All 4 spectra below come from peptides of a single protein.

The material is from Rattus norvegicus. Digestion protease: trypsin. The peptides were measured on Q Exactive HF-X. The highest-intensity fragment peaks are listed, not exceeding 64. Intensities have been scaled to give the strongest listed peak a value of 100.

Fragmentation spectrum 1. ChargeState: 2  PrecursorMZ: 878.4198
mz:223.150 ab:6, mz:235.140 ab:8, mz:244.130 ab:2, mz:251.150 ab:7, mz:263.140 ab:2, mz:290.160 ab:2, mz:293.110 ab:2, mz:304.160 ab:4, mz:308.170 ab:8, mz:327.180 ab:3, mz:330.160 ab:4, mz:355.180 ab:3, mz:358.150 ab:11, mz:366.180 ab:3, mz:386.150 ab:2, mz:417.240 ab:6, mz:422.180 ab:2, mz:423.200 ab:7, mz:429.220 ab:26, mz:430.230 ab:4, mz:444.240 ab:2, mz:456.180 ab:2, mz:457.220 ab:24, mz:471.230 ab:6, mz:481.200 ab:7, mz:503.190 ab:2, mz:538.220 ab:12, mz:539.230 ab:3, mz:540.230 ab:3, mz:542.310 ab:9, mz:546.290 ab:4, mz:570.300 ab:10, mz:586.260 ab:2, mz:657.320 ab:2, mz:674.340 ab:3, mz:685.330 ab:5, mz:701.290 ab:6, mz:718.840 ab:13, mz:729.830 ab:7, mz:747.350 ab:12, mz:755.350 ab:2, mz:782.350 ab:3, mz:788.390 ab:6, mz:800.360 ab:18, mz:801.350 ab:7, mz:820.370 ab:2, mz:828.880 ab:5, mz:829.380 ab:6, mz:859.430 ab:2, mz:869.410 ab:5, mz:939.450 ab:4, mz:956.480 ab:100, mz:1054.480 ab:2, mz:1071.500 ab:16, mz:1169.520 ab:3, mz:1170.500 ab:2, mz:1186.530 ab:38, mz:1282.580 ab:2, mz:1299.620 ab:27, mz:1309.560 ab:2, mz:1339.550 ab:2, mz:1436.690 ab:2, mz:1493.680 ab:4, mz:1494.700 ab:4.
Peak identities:
m/z 235.140: a2
m/z 251.150: int. HL
m/z 263.140: b2
m/z 304.160: y2
m/z 308.170: int. GHL
m/z 358.150: int. YGH
m/z 417.240: y3
m/z 423.200: int. GHLD
m/z 457.220: b4
m/z 481.200: int. HLDD
m/z 542.310: a5
m/z 546.290: y4
m/z 570.300: b5
m/z 657.320: y5-NH3
m/z 674.340: y5
m/z 685.330: b6
m/z 718.840: y12 2+
m/z 747.350: y13 2+
m/z 782.350: b7-H2O
m/z 788.390: y6
m/z 800.360: b7
m/z 820.370: y14-NH3 2+
m/z 828.880: y14 2+
m/z 829.380: y14 2+ iso1
m/z 859.430: y7
m/z 869.410: precursor-H2O 2+
m/z 939.450: y8-NH3
m/z 956.480: y8
m/z 1054.480: y9-NH3
m/z 1071.500: y9
m/z 1169.520: y10-NH3
m/z 1186.530: y10
m/z 1282.580: y11-NH3
m/z 1299.620: y11
m/z 1436.690: y12
m/z 1493.680: y13
Ranked matches:
1. VYGHLDDPANQEIER (99%)

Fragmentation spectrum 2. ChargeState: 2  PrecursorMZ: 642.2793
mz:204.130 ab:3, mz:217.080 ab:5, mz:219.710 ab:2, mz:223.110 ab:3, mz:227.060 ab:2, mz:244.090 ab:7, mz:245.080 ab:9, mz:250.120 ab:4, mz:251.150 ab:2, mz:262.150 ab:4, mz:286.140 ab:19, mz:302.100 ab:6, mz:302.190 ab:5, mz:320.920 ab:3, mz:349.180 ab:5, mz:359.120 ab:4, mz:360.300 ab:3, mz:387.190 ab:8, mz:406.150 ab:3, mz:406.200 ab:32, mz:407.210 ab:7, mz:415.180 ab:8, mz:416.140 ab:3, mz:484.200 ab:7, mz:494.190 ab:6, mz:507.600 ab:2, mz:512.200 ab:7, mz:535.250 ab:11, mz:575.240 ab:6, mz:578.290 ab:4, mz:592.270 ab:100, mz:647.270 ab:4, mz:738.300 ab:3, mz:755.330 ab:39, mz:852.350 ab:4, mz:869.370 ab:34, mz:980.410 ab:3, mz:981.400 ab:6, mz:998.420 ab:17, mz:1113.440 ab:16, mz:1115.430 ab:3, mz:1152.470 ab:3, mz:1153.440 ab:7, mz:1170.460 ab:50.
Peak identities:
m/z 244.090: int. EN
m/z 262.150: y2
m/z 286.140: b3
m/z 349.180: y3
m/z 359.120: int. DEN
m/z 406.200: y4
m/z 415.180: b4
m/z 416.140: int. GDEN
m/z 512.200: b5-NH3
m/z 535.250: y5
m/z 575.240: y6-NH3
m/z 592.270: y6
m/z 738.300: y7-NH3
m/z 755.330: y7
m/z 852.350: y8-NH3
m/z 869.370: y8
m/z 980.410: y9-H2O
m/z 981.400: y9-NH3
m/z 998.420: y9
m/z 1113.440: y10
m/z 1152.470: y11-H2O
m/z 1153.440: y11-NH3
m/z 1170.460: y11
Ranked matches:
1. IGDENYGEGSSR (99%)

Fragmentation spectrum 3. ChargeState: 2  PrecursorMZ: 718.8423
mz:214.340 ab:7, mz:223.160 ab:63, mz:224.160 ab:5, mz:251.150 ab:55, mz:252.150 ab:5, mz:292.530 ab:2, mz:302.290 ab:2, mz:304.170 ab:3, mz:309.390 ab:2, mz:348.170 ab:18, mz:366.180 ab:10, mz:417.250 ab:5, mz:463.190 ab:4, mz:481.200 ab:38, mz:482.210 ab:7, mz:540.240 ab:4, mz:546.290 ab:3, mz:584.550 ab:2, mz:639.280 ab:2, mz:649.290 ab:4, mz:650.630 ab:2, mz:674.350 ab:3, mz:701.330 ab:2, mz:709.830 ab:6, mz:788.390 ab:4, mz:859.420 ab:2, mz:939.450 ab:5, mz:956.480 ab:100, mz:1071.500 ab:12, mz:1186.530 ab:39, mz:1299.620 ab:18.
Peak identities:
m/z 251.150: b2
m/z 348.170: b3-H2O
m/z 366.180: b3
m/z 417.250: y3
m/z 463.190: b4-H2O
m/z 481.200: b4
m/z 540.240: int. PANQE
m/z 546.290: y4
m/z 649.290: b6
m/z 674.350: y5
m/z 709.830: precursor-H2O 2+
m/z 788.390: y6
m/z 859.420: y7
m/z 939.450: y8-NH3
m/z 956.480: y8
m/z 1071.500: y9
m/z 1186.530: y10
m/z 1299.620: y11
Ranked matches:
1. HLDDPANQEIER (99%)

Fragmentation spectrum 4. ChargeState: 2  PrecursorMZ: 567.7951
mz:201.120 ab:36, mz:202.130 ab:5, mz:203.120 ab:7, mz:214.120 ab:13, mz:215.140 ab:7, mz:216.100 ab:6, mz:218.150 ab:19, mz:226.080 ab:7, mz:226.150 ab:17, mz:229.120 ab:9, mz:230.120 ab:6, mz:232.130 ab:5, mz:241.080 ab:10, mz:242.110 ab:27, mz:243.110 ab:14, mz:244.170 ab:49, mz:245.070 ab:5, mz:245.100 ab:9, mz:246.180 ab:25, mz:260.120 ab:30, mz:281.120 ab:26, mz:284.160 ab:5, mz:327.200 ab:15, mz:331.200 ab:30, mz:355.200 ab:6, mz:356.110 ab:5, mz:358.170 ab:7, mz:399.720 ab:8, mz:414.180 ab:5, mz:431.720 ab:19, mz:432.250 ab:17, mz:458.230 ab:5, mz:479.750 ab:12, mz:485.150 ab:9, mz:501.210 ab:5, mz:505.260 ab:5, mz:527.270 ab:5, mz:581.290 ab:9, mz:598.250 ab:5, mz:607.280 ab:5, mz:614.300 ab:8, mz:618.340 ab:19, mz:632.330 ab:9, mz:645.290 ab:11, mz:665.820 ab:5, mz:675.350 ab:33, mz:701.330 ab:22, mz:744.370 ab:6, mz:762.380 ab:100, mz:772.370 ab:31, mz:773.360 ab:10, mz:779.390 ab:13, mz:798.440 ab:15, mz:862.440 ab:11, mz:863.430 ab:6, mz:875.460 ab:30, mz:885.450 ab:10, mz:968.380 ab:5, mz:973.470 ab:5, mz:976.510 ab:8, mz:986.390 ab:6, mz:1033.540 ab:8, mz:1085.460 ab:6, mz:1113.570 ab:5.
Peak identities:
m/z 215.140: int. TL
m/z 232.130: a3
m/z 242.110: b3-H2O
m/z 244.170: y2
m/z 260.120: b3
m/z 331.200: y3
m/z 355.200: b4-H2O
m/z 432.250: y4
m/z 479.750: y9-H2O 2+
m/z 618.340: y5
m/z 675.350: y6
m/z 744.370: y7-H2O
m/z 762.380: y7
m/z 875.460: y8
m/z 976.510: y9
m/z 1033.540: y10
Ranked matches:
1. TGTLSGWTSPK (99%)

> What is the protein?
Aconitate hydratase, mitochondrial (Aco2, Q9ER34).

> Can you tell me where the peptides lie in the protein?
VYGHLDDPANQEIER (70-84), HLDDPANQEIER (73-84), TGTLSGWTSPK (235-245), IGDENYGEGSSR (660-671).

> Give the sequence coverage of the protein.
5% of the protein: 38 of 780 residues.